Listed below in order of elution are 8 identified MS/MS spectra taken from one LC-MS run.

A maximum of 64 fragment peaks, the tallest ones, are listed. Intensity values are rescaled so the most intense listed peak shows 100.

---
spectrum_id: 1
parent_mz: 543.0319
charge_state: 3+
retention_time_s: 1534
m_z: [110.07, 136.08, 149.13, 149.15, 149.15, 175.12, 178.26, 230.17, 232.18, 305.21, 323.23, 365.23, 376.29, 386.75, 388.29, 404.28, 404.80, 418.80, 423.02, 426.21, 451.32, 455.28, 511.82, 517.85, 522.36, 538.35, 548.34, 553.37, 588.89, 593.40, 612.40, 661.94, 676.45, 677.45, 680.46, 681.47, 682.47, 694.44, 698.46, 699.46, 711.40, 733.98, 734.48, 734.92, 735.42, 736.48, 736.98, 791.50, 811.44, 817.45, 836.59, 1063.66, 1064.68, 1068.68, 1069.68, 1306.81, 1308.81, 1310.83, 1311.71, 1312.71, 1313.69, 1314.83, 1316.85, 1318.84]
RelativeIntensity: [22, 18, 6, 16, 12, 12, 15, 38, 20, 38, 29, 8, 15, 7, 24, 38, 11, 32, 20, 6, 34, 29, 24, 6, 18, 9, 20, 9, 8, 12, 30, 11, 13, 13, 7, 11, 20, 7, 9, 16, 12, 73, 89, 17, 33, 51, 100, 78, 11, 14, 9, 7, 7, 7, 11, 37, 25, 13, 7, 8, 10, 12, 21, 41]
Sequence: (tmtpro)-VK(tmtpro)PTAAK(tmtpro) - 99%
Calculated monoisotopic mass: 1626.0650 Da
Precursor error: +5.4 ppm
Explained intensity: 24%
Taxon: Mus musculus
Order taken from the database: none
Assigned peaks: 305.21 [whole tag]; 376.29 [a1+]; 404.28 [b1+]; 418.80 [b2++]; 451.32 [y1+]; 517.85 [b4++]; 522.36 [y2+]; 553.37 [b5++]; 593.40 [y3+]; 612.40 [y6++]; 694.44 [y4+]; 791.50 [y5+]; 836.59 [b2+]

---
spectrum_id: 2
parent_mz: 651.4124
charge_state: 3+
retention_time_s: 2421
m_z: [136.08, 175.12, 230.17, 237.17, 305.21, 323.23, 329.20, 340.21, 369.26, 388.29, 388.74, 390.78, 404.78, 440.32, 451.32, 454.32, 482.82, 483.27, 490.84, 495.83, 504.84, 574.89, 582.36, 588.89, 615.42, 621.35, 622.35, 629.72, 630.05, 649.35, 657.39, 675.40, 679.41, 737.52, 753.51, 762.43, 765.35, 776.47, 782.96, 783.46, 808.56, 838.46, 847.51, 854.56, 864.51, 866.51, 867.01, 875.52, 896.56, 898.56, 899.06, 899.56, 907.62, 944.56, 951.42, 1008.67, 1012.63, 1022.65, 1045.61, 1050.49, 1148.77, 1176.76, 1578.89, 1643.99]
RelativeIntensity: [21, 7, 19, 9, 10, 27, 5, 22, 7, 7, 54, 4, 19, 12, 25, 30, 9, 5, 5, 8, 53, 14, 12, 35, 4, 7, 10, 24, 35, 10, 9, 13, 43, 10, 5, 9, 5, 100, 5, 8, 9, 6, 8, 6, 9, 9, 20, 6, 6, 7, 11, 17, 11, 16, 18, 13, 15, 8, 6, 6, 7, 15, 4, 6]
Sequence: (tmtpro)-K(tmtpro)AVTPAPPMK(tmtpro) - 99%
Calculated monoisotopic mass: 1951.2110 Da
Precursor error: +2.2 ppm
Explained intensity: 54%
Taxon: Mus musculus
Order taken from the database: none
Assigned peaks: 305.21 [whole tag]; 340.21 [y3++]; 369.26 [b1++]; 388.74 [y4++]; 404.78 [b2++]; 451.32 [y1+]; 454.32 [b3++]; 495.83 [b4-H2O++]; 504.84 [b4++]; 582.36 [y2+]; 588.89 [b6++]; 679.41 [y3+]; 737.52 [b1+]; 776.47 [y4+]; 808.56 [b2+]; 847.51 [y5+]; 907.62 [b3+]; 944.56 [y6+]; 1008.67 [b4+]; 1045.61 [y7+]; 1148.77 [a6+]; 1176.76 [b6+]

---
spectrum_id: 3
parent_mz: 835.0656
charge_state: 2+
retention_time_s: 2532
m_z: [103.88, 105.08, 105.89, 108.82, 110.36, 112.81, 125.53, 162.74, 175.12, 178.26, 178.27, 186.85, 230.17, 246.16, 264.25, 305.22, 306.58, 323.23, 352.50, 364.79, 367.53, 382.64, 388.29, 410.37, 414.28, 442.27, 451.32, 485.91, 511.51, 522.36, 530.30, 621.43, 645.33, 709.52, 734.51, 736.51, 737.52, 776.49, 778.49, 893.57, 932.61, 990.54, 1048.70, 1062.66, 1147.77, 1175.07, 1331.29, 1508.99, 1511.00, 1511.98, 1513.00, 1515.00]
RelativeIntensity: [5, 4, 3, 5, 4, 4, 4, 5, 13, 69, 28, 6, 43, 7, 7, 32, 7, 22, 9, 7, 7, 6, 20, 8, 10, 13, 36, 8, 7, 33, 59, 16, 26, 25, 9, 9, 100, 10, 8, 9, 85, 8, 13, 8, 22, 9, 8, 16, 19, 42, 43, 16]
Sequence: (tmtpro)-K(tmtpro)PTLVAK(tmtpro) - 98%
Calculated monoisotopic mass: 1668.1120 Da
Precursor error: +2.8 ppm
Explained intensity: 37%
Taxon: Mus musculus
Order taken from the database: P2-T3
Assigned peaks: 305.22 [whole tag]; 451.32 [y1+]; 522.36 [y2+]; 621.43 [y3+]; 709.52 [a1+]; 734.51 [y4+]; 737.52 [b1+]; 932.61 [y6+]; 1048.70 [b4+]; 1147.77 [b5+]

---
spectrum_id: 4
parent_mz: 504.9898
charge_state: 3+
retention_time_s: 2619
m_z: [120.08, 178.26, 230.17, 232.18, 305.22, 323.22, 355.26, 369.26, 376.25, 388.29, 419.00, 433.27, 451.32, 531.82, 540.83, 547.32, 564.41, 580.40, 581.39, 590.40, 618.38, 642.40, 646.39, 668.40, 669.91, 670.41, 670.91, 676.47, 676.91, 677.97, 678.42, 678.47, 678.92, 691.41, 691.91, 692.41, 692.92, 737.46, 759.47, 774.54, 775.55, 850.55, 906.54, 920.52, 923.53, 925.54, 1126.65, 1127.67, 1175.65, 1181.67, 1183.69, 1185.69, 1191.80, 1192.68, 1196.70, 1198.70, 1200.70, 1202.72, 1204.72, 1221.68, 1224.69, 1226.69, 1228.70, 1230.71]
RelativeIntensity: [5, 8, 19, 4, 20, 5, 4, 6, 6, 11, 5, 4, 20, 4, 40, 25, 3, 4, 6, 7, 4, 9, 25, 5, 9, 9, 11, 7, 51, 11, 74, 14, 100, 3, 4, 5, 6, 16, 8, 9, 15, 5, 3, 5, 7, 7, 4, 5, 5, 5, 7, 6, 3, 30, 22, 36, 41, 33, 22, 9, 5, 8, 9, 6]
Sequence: (tmtpro)-AGNVIFRK(tmtpro) - 90%
Calculated monoisotopic mass: 1511.9433 Da
Precursor error: +2.8 ppm
Explained intensity: 17%
Taxon: Mus musculus
Order taken from the database: none
Assigned peaks: 120.08 [Imm-F]; 305.22 [whole tag]; 376.25 [b1+]; 433.27 [b2+]; 451.32 [y1+]; 531.82 [b7++]; 547.32 [b3+]; 590.40 [y2-NH3+]; 646.39 [b4+]; 737.46 [y3-NH3+]; 759.47 [b5+]; 850.55 [y4-NH3+]; 906.54 [b6+]

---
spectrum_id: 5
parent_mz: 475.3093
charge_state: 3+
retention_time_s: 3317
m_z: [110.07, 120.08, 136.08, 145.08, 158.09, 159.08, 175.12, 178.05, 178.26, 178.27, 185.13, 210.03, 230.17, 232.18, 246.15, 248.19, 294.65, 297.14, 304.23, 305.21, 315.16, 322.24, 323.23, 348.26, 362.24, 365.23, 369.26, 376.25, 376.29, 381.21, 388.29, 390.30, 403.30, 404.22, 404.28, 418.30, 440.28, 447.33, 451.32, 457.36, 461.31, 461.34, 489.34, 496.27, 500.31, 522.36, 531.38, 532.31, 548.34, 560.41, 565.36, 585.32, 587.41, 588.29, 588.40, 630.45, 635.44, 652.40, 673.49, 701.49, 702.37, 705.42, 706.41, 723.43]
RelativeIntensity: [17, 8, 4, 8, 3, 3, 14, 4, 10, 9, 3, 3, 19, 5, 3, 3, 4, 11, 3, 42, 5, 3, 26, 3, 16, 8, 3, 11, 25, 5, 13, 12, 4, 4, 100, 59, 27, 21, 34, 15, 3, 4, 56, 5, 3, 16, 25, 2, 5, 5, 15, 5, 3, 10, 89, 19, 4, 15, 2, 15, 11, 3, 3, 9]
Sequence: (tmtpro)-LAVIASNK(tmtpro) - 99%
Calculated monoisotopic mass: 1422.9055 Da
Precursor error: +0.4 ppm
Explained intensity: 41%
Taxon: Mus musculus
Order taken from the database: none
Assigned peaks: 305.21 [whole tag]; 390.30 [a1+]; 418.30 [b1+]; 451.32 [y1+]; 461.34 [a2+]; 489.34 [b2+]; 548.34 [y2-NH3+]; 560.41 [a3+]; 565.36 [y2+]; 588.40 [b3+]; 652.40 [y3+]; 701.49 [b4+]; 705.42 [y4-H2O+]; 706.41 [y4-NH3+]; 723.43 [y4+]

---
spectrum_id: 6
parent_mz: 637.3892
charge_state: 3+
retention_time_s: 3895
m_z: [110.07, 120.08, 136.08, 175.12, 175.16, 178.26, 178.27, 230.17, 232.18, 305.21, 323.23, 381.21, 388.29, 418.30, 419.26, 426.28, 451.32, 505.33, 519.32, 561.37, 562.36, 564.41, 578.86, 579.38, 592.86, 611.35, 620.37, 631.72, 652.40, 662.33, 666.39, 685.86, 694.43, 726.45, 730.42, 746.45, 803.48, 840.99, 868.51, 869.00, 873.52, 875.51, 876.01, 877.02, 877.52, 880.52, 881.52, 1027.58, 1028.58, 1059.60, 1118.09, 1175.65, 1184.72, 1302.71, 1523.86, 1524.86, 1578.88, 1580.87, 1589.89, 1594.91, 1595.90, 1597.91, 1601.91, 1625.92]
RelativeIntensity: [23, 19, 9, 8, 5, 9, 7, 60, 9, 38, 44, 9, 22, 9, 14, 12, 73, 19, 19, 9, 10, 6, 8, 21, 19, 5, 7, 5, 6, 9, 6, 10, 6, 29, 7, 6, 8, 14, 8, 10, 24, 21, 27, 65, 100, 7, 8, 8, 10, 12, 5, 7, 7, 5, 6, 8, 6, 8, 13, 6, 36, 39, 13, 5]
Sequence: (tmtpro)-NK(tmtpro)WFFQK(tmtpro) - 99%
Calculated monoisotopic mass: 1909.1396 Da
Precursor error: +3.2 ppm
Explained intensity: 31%
Taxon: Mus musculus
Order taken from the database: none
Assigned peaks: 120.08 [Imm-F]; 305.21 [whole tag]; 419.26 [b1+]; 426.28 [b2++]; 451.32 [y1+]; 519.32 [b3++]; 561.37 [y2-H2O+]; 562.36 [y2-NH3+]; 579.38 [y2+]; 592.86 [b4++]; 631.72 [p-NH3+++]; 666.39 [b5++]; 726.45 [y3+]; 730.42 [b6++]; 746.45 [y6++]; 873.52 [y4+]; 1059.60 [y5+]; 1184.72 [b4+]

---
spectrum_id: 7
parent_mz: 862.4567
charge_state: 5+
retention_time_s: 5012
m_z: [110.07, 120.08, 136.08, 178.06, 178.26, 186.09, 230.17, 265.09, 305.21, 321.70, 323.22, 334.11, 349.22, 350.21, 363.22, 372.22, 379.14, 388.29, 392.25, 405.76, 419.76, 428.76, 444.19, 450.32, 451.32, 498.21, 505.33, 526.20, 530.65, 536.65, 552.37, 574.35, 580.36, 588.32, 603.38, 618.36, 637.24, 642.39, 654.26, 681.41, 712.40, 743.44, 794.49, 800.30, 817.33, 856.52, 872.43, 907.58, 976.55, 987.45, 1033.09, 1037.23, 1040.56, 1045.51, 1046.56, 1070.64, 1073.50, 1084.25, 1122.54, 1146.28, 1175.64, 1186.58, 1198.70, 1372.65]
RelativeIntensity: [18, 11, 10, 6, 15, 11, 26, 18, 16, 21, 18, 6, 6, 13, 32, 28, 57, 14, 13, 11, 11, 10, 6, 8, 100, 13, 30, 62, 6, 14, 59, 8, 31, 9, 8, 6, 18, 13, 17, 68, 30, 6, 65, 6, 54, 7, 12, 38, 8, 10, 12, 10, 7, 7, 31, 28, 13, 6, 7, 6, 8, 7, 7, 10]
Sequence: (tmtpro)-SLHTLFGDK(tmtpro)LC(cam)AIPNLRENYGELADC(cam)C(cam)TK(tmtpro) - 99%
Calculated monoisotopic mass: 4307.2323 Da
Precursor error: +3.4 ppm
Explained intensity: 44%
Taxon: Mus musculus
Order taken from the database: F6-D8, C11-A12, P14-E22
Assigned peaks: 110.07 [Imm-H]; 120.08 [Imm-F]; 136.08 [Imm-Y]; 305.21 [whole tag]; 321.70 [b3++]; 363.22 [b4-H2O++]; 372.22 [b4++]; 392.25 [b1+]; 419.76 [b5-H2O++]; 428.76 [b5++]; 451.32 [y1+]; 505.33 [b2+]; 536.65 [b9+++]; 552.37 [y2+]; 574.35 [b10+++]; 588.32 [b8++]; 642.39 [b3+]; 712.40 [y3+]; 743.44 [b4+]; 856.52 [b5+]; 872.43 [y4+]; 976.55 [b12++]; 987.45 [y5+]; 1033.09 [b13++]; 1046.56 [b22+++]; 1084.25 [b23+++]; 1122.54 [y16++]; 1146.28 [b25+++]; 1175.64 [b8+]

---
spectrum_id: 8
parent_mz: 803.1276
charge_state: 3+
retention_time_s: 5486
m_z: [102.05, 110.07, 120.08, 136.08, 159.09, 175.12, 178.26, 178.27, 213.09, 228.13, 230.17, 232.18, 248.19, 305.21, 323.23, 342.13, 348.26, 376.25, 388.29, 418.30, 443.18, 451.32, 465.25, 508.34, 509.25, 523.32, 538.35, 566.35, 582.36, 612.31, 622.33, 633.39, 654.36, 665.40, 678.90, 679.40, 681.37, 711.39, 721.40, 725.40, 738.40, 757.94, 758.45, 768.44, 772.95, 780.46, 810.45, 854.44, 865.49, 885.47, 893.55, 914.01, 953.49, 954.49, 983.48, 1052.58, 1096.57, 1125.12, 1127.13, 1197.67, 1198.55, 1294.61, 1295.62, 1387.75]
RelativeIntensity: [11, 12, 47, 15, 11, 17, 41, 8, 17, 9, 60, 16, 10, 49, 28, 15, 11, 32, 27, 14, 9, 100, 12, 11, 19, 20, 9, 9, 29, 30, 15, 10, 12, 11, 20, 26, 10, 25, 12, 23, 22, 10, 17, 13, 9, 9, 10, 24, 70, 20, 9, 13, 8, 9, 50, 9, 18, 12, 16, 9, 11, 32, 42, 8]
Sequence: (tmtpro)-AFMGVK(tmtpro)NWPWMK(tmtpro) - 99%
Calculated monoisotopic mass: 2406.3526 Da
Precursor error: +3.5 ppm
Explained intensity: 36%
Order taken from the database: K6-N7
Assigned peaks: 120.08 [Imm-F]; 159.09 [Imm-W]; 305.21 [whole tag]; 348.26 [a1+]; 376.25 [b1+]; 451.32 [y1+]; 523.32 [b2+]; 582.36 [y2+]; 654.36 [b3+]; 678.90 [b7++]; 679.40 [b7++ 13C]; 711.39 [b4+]; 768.44 [y3+]; 810.45 [b5+]; 865.49 [y4+]

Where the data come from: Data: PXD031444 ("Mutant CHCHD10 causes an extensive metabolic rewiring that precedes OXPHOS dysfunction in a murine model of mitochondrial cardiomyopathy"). Species of origin: Mus musculus. Experimental condition: material: heart. Proteolytic enzyme: trypsin. Fragmentation by HCD; spectra measured on Orbitrap Fusion Lumos.